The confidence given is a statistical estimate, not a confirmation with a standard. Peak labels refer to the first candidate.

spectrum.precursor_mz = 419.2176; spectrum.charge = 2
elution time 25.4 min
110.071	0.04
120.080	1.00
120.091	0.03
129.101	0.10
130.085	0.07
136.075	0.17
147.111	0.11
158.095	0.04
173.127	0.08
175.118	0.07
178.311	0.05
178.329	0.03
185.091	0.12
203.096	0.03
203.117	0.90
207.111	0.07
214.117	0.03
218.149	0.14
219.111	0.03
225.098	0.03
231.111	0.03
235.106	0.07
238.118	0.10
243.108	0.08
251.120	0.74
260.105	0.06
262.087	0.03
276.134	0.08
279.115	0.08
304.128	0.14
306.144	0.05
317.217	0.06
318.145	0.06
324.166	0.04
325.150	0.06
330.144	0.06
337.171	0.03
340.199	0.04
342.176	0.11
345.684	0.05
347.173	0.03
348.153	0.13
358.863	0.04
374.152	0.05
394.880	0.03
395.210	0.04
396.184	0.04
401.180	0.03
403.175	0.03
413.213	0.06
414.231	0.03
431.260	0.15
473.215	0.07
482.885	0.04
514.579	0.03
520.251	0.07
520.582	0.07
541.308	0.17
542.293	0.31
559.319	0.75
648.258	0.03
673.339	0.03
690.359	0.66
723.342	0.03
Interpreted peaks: 120.080 is imm F; 129.101 is y1-H2O; 130.085 is y1-NH3; 147.111 is y1; 214.117 is int(NV); 218.149 is y2; 243.108 is int(QN); 251.120 is a2; 260.105 is int(MQ); 279.115 is b2; 317.217 is y3; 337.171 is y6-NH3 2+; 342.176 is int(QNV); 345.684 is y6 2+; 413.213 is int(QNVA); 414.231 is y4-NH3; 431.260 is y4; 473.215 is int(MQNV); 542.293 is y5-NH3; 559.319 is y5; 673.339 is y6-NH3; 690.359 is y6
Suggested sequence: FMQNVAK 99%
Molecular formula: C37H60N10O10S; Calculated mass: 836.4215 Da; Precursor error: -1.0 ppm; Observed mass: 836.421 Da

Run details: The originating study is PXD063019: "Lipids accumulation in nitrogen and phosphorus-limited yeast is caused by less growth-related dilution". The study covers Yarrowia lipolytica and Rhodotorula toruloides. Experimental condition: strain: IFO0880; material: cells; method: label-free data-dependent acquisition, Orbitrap Fusion Lumos. Digested with trypsin. Fragmentation: HCD.